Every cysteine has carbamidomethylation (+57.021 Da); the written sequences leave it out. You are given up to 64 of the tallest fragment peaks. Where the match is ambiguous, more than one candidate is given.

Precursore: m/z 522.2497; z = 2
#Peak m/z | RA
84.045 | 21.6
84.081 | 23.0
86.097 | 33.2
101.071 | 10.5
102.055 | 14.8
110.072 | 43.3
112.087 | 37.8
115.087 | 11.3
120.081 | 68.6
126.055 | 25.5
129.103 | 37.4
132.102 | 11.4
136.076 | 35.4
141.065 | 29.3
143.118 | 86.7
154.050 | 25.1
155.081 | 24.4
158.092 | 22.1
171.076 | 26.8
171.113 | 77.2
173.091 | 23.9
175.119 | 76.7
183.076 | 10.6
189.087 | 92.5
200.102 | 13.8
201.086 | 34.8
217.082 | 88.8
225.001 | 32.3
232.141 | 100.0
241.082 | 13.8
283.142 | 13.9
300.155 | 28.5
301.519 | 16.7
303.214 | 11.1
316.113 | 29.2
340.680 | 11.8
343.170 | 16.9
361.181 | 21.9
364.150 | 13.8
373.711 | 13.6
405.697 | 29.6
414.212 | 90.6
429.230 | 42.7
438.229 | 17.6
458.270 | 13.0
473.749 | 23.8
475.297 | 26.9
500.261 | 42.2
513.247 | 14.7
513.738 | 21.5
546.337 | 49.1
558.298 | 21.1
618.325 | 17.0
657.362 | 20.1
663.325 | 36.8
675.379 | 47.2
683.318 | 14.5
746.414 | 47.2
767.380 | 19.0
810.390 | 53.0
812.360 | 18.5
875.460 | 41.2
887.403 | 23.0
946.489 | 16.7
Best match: SEFYREGR
Estimated confidence: 0.98
Alternative assignments: -
Monoisotopic mass: 1042.4832 Da
Explained intensity: 45%
Backbone bonds with an ion: 5 of 7
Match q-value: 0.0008
Precursor neutral mass: 1042.485 Da
Residues whose order the peaks leave open: S1-E2, Y4-R5
Fragment ions: 84.045 immonium E-H2O | 102.055 immonium E | 112.087 immonium R-NH3 | 120.081 immonium F | 136.076 immonium Y | 158.092 y1-NH3 | 175.119 y1 | 189.087 a2 | 217.082 b2 | 232.141 y2 | 340.680 y5^2 | 343.170 y3-H2O | 361.181 y3 | 364.150 b3 | 405.697 y6-NH3^2 | 414.212 y6^2 | 500.261 y4-NH3 | 513.247 precursor-H2O^2 | 513.738 precursor-NH3^2 | 663.325 y5-NH3 | 683.318 b5 | 810.390 y6-NH3 | 812.360 b6

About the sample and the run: Sample source (organism): Streptomyces peucetius subsp. caesius. The proteins underwent trypsin digestion. Peptides were fragmented with HCD and the spectra were recorded on Q Exactive HF.